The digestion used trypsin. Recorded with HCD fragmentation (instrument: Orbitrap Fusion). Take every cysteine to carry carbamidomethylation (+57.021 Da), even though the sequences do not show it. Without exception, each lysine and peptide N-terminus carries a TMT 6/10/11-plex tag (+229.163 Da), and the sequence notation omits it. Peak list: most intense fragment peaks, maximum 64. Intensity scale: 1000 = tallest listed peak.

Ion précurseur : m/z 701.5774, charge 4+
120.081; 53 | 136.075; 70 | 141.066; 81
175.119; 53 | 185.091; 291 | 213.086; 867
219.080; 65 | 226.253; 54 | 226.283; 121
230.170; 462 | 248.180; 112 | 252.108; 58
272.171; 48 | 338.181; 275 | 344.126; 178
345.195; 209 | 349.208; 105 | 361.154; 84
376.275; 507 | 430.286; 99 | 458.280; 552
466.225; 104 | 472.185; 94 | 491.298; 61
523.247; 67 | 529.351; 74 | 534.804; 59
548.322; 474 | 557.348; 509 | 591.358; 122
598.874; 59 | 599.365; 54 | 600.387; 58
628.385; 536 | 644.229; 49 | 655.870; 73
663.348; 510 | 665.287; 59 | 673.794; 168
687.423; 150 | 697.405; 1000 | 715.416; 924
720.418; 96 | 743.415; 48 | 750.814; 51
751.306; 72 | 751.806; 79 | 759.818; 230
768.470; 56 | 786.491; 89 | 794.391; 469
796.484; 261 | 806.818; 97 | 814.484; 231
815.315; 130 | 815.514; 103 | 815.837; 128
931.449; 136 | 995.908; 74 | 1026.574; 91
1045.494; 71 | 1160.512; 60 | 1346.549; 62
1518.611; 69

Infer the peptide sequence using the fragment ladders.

From precursor m/z 701.5774 and charge 4+, the neutral mass comes to 2802.280 Da.

y series read C-terminus first; origin at water plus a proton (19.018):
y1 376.275: +357.257 = K(+229.16)
y2 491.298: +115.023 = D
y3 548.322: +57.024 = G
y4 663.348: +115.026 = D
y5 794.391: +131.043 = M
y6 931.449: +137.058 = H
y7 1045.494: +114.045 = N
y8 1160.512: +115.018 = D
Beyond the last y ion, up to the whole peptide (MH+): 1642.78 = an unread stretch

b series, N-terminal residue first, counted from a proton (1.007):
b1 345.195: +344.188 = D with the terminal +229.16
b2 458.280: +113.085 = L/I
b3 557.348: +99.068 = V
b4 628.385: +71.037 = A
b5 715.416: +87.031 = S
b6 814.484: +99.068 = V

Between the cleavages of b 814.484 and y 1160.512, by the precursor mass: 829.30 = an unread stretch

Combined: DLVASV{829.30}DNHMDGDK. These steps give only the mass of each gap. Leu and Ile weigh the same, so both are written L.

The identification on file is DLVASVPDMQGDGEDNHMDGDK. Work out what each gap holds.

Gap 829.30 -> PDMQGDGE (829.291)
Calculated mass 2802.284 Da; observed 2802.280 Da.

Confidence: 0.99
Annotated peaks: 697.405 b5-H2O, 715.416 b5, 213.086 int. PD, 458.280 b2, 628.385 b4, 663.348 y4, 557.348 b3, 376.275 y1, 548.322 y3, 794.391 y5, 230.170 intact tag, 185.091 int. PD-CO, 814.484 b6, 759.818 y12^2+, 345.195 b1, 344.126 int. PDM, 673.794 y10^2+, 687.423 a5, 931.449 y6, 466.225 y6^2+, 430.286 a2, 472.185 int. PDMQ, 786.491 a6, 751.806 y12-NH3^2+ isotope, 529.351 a3, 751.306 y12-NH3^2+, 1045.494 y7, 523.247 y7^2+, 491.298 y2, 1160.512 y8, 665.287 y10-NH3^2+, 600.387 a4, 252.108 int. NH, 750.814 y12-H2O^2+, 644.229 int. PDMQGD